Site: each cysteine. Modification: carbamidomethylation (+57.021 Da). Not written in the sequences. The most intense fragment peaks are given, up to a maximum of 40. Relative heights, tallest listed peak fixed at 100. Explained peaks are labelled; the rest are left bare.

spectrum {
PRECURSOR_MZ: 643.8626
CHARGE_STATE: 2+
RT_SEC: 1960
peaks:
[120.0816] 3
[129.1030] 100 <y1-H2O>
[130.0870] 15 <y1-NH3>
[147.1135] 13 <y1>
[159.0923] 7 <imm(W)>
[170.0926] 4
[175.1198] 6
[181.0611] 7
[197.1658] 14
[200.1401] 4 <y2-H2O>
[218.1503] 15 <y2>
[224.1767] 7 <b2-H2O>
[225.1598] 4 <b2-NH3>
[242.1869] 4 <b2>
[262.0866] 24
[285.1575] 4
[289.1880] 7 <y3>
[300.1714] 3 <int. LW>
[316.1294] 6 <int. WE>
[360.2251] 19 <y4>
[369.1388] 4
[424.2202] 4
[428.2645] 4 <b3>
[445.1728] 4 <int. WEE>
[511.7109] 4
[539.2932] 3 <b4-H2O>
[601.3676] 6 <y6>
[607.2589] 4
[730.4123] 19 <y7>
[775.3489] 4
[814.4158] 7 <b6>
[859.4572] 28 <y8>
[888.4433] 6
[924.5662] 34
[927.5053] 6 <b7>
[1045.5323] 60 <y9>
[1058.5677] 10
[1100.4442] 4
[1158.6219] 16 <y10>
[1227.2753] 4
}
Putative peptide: KLWEEQLAAAK
Probability correct: 0.99
Precursor error: +5.9 ppm
Intensity explained: 72%
From protein: Glucosidase 2 subunit beta (PRKCSH, P14314)
Protein positions: 196-206
Organism: Homo sapiens
Precursor neutral mass: 1285.711 Da

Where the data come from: The sample comes from Homo sapiens. MS/MS fragmentation: HCD.